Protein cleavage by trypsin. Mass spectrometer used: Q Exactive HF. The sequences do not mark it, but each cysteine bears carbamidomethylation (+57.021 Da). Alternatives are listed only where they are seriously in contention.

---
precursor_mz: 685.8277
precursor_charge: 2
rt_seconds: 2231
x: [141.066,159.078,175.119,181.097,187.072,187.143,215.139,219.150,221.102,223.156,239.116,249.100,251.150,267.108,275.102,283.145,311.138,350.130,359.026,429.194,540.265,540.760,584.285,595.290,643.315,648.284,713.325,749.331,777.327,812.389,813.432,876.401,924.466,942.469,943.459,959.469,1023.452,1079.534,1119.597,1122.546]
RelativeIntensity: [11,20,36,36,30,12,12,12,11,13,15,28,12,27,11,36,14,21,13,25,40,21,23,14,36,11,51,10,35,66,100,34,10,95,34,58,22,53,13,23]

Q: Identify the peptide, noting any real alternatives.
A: YQHEGISSFFR (99%)

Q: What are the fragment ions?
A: y1 175.12, y5 643.32, y7 813.43, y8 942.47, y9 1079.53, y9^2+ 540.27, b3 429.19, y8-18 924.47, y10-18^2+ 595.29, b2-17 275.10

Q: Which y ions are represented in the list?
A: y1, y5, y7, y8 and y9.

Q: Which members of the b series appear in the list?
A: b3.